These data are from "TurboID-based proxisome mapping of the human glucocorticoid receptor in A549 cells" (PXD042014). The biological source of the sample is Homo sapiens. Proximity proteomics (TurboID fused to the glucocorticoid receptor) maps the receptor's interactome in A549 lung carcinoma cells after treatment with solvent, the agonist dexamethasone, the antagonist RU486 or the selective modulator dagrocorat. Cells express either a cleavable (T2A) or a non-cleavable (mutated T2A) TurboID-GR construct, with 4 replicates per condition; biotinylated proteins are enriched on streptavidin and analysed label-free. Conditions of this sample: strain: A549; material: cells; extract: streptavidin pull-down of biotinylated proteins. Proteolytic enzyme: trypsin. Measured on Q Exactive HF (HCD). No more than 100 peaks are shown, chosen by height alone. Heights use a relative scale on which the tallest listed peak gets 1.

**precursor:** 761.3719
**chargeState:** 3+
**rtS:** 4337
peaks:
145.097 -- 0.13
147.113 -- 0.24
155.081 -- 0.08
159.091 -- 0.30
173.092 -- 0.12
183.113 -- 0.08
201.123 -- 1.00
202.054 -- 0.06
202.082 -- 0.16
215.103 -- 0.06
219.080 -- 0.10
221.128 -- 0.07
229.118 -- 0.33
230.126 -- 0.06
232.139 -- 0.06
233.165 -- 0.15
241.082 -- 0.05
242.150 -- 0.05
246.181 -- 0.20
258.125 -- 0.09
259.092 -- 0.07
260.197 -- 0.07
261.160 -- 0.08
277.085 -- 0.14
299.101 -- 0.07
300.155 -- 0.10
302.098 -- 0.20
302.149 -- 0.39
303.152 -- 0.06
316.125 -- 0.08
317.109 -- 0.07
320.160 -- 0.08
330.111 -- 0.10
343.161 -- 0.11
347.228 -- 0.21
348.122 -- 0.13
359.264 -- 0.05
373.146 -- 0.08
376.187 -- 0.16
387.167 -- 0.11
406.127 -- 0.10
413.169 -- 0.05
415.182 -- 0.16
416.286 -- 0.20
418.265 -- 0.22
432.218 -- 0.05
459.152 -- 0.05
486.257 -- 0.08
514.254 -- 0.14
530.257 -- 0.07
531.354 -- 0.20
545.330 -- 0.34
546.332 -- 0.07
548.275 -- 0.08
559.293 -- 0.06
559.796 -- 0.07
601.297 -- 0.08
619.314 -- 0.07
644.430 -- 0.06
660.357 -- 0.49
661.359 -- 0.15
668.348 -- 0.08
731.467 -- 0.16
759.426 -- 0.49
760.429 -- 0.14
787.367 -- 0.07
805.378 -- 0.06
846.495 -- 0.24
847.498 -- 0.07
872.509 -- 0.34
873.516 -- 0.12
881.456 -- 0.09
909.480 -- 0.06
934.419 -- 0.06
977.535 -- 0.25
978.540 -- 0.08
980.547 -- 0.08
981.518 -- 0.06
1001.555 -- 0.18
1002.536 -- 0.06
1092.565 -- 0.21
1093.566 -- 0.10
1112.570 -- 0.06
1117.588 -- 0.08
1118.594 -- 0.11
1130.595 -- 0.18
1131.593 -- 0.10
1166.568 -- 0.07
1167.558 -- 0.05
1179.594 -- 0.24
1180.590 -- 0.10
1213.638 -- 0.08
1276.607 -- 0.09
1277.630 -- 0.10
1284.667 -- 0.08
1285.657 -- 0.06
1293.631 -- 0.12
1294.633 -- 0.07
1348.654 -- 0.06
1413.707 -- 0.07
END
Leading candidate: ATFLDAWEAM[Oxidation]EELVDEGLVK [99%]
Calculated mass: 2281.0824 Da
Bonds covered: 15 of 19
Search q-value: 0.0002
Source protein: Aldo-keto reductase family 1 member B10 (AKR1B10, O60218)
Residues the ladder does not order: A1-T2, L4-D5, W7-A9
Explained peaks: y7 759.426, y6 660.357, b3-H2O 302.149, y8 872.509, y5 545.330, Imm-W 159.091, y1 147.113, y2 246.181, y4 416.286, int DEG 302.098, y9 1001.555, y10 1130.595, int DEGL 415.182, int FLD 376.187, y6 iso1 661.359, y7 iso1 760.429, a2 145.097, int EAM[Oxidation] 348.122, b2 173.092, y8 iso1 873.516, int AWE 387.167, y10 iso1 1131.593, int M[Oxidation]EE 406.127, int EAM[Oxidation]-H2O 330.111, int LDA 300.155, y11 1277.630, b2-H2O 155.081, b6-H2O 601.297, y12-CH4SO 1284.667, y11-CH4SO 1213.638, b3 320.160, b5 548.275, b6 619.314, y5 iso1 546.332, y13-CH4SO 1413.707, b5-H2O 530.257, b3-H2O iso1 303.152, y3 359.264
Probable second peptide in the scan: LQVEHTVTEEITDVDLVHAQIHVAEGR (4+), giving y2 232.139, b2 242.150, y4 432.218, y6 668.348, y10 1117.588, b10 1166.568